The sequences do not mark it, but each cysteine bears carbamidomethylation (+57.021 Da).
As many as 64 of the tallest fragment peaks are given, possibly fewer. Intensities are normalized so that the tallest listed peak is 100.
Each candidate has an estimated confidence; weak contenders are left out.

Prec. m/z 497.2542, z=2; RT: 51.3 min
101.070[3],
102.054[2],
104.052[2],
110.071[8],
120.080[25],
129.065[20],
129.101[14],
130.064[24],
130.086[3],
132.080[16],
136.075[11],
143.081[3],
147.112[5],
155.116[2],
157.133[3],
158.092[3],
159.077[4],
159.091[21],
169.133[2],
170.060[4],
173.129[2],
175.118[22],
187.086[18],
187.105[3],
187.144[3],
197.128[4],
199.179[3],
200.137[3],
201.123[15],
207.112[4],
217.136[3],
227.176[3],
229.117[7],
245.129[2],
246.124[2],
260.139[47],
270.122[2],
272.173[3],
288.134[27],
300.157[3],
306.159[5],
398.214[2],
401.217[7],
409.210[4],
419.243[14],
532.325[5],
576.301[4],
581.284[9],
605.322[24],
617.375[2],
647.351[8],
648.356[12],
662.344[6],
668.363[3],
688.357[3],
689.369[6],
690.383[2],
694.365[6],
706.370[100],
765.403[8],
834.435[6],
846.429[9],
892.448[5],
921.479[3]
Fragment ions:
y1 175.118
y2 306.159
y3 419.243
y4 605.322
y5 706.370
y6 892.448
b2 288.134
y1-NH3 158.092
b2-H2O 270.122
a2 260.139
int TWL 401.217
M immonium 104.052
W immonium 159.091
Candidates, best first:
1) TWTWLMR	very strong
Monoisotopic mass: 992.4902 Da | Error: +3.7 ppm

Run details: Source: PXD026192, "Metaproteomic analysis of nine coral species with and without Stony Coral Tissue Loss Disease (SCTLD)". Conditions of this sample: organism: Dichocoenia stokesii; material: coral nubbin (tissue with skeleton). The protease used was trypsin. The spectra were recorded on Orbitrap Fusion Lumos.